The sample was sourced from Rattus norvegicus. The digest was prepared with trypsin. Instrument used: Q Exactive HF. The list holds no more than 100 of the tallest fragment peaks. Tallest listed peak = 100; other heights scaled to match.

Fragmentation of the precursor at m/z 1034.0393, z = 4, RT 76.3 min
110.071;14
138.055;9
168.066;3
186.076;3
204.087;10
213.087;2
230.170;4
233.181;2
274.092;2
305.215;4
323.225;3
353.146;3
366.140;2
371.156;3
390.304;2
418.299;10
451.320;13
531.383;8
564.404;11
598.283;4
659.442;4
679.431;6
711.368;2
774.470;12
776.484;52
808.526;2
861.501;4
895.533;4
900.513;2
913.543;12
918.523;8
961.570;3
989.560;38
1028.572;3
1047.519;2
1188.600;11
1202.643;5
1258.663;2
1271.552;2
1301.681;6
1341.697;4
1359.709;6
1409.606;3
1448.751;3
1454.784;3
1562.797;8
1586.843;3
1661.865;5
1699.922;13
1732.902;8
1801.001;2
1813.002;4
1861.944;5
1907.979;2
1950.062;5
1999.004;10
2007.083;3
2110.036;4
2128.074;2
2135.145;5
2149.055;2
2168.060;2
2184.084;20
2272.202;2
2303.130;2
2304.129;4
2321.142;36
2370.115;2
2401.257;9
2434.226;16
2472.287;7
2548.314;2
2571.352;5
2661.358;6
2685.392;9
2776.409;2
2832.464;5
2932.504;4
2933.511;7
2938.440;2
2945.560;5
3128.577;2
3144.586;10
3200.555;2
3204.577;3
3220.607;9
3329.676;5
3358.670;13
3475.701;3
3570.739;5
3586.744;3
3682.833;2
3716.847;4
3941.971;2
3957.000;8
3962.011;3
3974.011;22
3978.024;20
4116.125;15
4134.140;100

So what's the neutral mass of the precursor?
Neutral mass: 4132.128 Da; formula: (m/z − 1.00728) × 4.

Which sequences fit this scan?
  (+304.21)-LLQDSGAPDGTLNIIHGQHEAVNFIC(+57.02)DHPDIK(+304.21) | 99%

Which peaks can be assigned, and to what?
{"451.32": "y(1)", "564.40": "y(2)", "679.43": "y(3)", "776.48": "y(4)", "913.54": "y(5)", "1028.57": "y(6)", "1188.60": "y(7)", "1301.68": "y(8)", "1448.75": "y(9)", "1562.80": "y(10)", "1661.87": "y(11)", "1732.90": "y(12)", "1861.94": "y(13)", "1999.00": "y(14)", "2184.08": "y(16)", "2321.14": "y(17)", "2434.23": "y(18)", "2661.36": "y(20)", "2932.50": "y(23)", "3144.59": "y(25)", "418.30": "b(1)", "531.38": "b(2)", "659.44": "b(3)", "774.47": "b(4)", "861.50": "b(5)", "918.52": "b(6)", "989.56": "b(7)", "1258.66": "b(10)", "1359.71": "b(11)", "1586.84": "b(13)", "1699.92": "b(14)", "1813.00": "b(15)", "1950.06": "b(16)", "2007.08": "b(17)", "2135.15": "b(18)", "2272.20": "b(19)", "2401.26": "b(20)", "2472.29": "b(21)", "2571.35": "b(22)", "2685.39": "b(23)", "2832.46": "b(24)", "2945.56": "b(25)", "3220.61": "b(27)", "3682.83": "b(31)", "895.53": "y(5)-H2O", "2110.04": "y(15)-NH3", "2303.13": "y(17)-H2O", "2304.13": "y(17)-NH3", "900.51": "b(6)-H2O", "1341.70": "b(11)-H2O", "1454.78": "b(12)-H2O", "390.30": "a(1)", "961.57": "a(7)", "213.09": "int(PD)", "371.16": "int(PDGT)", "598.28": "int(PDGTLN)", "110.07": "imm H", "305.22": "cleaved tag", "2933.51": "y(23) M+1"}

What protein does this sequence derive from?
Methylmalonate-semialdehyde/malonate-semialdehyde dehydrogenase [acylating], mitochondrial (Aldh6a1, Q02253), residues 224 to 255.

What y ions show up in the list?
y1, y2, y3, y4, y5, y6, y7, y8, y9, y10, y11, y12, y13, y14, y16, y17, y18, y20, y23 and y25.